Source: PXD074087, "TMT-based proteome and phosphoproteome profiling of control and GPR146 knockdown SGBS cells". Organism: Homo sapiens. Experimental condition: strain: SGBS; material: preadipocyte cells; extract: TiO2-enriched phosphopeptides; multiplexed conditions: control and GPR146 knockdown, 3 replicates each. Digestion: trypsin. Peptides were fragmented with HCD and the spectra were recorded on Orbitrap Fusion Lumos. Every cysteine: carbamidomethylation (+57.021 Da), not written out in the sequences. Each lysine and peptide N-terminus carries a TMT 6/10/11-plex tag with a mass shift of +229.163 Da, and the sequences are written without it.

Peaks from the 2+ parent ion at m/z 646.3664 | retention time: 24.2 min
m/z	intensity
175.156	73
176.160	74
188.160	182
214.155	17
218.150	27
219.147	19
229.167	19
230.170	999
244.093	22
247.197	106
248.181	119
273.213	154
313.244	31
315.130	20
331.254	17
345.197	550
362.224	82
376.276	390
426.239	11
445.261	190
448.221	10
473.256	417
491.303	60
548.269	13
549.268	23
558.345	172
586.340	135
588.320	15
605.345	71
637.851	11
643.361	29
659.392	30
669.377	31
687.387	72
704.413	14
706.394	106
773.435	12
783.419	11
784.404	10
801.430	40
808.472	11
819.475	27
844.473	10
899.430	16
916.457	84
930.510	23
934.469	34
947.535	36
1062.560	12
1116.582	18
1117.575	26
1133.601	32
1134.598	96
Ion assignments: {"230.170": "intact tag", "345.197": "b1", "473.256": "b2", "376.276": "y1", "445.261": "a2", "558.345": "a3", "586.340": "b3", "706.394": "y4", "916.457": "b6", "687.387": "b4", "605.345": "y3", "491.303": "y2", "801.430": "b5", "947.535": "y6", "669.377": "b4-H2O", "659.392": "a4", "819.475": "y5", "930.510": "y6-NH3", "899.430": "b6-NH3", "588.320": "y3-NH3", "773.435": "a5", "783.419": "b5-H2O", "637.851": "precursor-NH3 2+", "784.404": "b5-NH3"}
Likeliest peptide: DQLTNDK
Certainty: confident
Modified residues: only the fixed ones
Formula: C49[13C]8H96N12[15N]2O19
Precursor error: -0.2 ppm
Share of listed intensity explained: 73%
Backbone bonds with an ion: 6 of 6
Source protein: Vimentin (VIM, P08670)
Species: Homo sapiens
Peptide ends: one end was not made by the enzyme
Residues the ladder does not order: none